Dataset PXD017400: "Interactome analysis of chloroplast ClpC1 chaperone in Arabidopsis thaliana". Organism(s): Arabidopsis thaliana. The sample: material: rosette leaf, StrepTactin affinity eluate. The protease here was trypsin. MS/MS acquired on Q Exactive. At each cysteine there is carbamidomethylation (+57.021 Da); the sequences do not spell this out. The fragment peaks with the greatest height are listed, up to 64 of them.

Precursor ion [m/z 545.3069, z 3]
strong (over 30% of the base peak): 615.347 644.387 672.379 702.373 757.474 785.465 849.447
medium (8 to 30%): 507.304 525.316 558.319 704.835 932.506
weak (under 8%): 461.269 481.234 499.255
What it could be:
* RPIASFIFSGPTGVGK (prob. 90%)
Modifications: none
Backbone bonds with an ion: 7 of 15
Neutral mass: 1632.899 Da
Order taken from the database: R1-S5, T12-K16
Annotation: y5 461.269; b5-H2O 507.304; b5 525.316; y6 558.319; y7 615.347; a6 644.387; b6 672.379; y8 702.373; a7 757.474; b7 785.465; y9 849.447